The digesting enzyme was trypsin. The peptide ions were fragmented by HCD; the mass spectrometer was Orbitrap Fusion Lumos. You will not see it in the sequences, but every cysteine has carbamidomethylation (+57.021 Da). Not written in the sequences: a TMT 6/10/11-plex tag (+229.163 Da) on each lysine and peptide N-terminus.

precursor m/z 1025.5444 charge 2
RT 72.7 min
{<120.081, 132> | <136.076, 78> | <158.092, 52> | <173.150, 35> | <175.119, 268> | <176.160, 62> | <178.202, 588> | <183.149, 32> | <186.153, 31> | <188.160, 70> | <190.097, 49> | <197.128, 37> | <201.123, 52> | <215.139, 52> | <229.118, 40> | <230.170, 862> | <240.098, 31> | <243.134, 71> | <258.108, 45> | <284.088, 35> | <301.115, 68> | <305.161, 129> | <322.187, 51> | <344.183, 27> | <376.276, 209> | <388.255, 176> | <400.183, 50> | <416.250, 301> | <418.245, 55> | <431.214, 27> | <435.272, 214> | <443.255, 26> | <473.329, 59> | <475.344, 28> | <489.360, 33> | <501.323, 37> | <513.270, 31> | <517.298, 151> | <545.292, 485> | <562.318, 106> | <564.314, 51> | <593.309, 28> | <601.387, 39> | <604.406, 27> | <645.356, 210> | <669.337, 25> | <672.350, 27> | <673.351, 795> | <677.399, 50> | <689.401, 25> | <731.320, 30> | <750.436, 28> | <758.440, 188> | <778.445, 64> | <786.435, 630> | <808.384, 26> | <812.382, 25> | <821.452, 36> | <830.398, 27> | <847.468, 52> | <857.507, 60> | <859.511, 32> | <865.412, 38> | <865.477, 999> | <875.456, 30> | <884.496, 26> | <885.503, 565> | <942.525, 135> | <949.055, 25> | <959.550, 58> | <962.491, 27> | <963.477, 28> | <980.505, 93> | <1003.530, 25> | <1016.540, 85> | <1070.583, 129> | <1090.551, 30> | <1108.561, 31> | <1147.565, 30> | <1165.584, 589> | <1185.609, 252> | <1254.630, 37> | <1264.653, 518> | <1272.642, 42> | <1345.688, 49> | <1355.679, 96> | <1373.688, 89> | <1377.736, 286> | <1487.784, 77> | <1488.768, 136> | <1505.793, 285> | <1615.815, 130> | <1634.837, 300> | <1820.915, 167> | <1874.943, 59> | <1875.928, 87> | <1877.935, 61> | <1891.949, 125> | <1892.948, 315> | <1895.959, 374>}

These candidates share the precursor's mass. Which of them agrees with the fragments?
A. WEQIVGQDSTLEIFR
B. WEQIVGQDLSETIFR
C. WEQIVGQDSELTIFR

A fits best. b and y ions matched: 25 for A, 20 for B and 22 for C.

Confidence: confident, 99%
Ion assignments: y_1+ = 175.12; y_2+ = 322.19; y_3+ = 435.27; y_4+ = 564.31; y_5+ = 677.40; y_6+ = 778.45; y_7+ = 865.48; y_8+ = 980.51; y_9+ = 1108.56; y_10+ = 1165.58; y_11+ = 1264.65; y_12+ = 1377.74; y_13+ = 1505.79; y_14+ = 1634.84; b_1+ = 416.25; b_2+ = 545.29; b_3+ = 673.35; b_4+ = 786.44; b_5+ = 885.50; b_6+ = 942.53; b_7+ = 1070.58; b_8+ = 1185.61; b_9+ = 1272.64; b_10+ = 1373.69; b_12+ = 1615.82; y_1-NH3+ = 158.09; y_2-NH3+ = 305.16; y_3-NH3+ = 418.25; y_7-H2O+ = 847.47; y_8-H2O+ = 962.49; y_8-NH3+ = 963.48; y_9-H2O+ = 1090.55; y_10-H2O+ = 1147.57; y_13-H2O+ = 1487.78; y_13-NH3+ = 1488.77; b_9-H2O+ = 1254.63; b_10-H2O+ = 1355.68; a_1+ = 388.26; a_2+ = 517.30; a_3+ = 645.36; a_4+ = 758.44; a_5+ = 857.51; a_10+ = 1345.69; prec-H2O++ = 1016.54; int TL-H2O = 197.13; int TL = 215.14; int EQ-H2O = 240.10; int LE = 243.13; int EQ = 258.11; int GQD = 301.12; int TLE = 344.18; int VGQD = 400.18; int STLE = 431.21; imm(F) = 120.08; intact tag = 230.17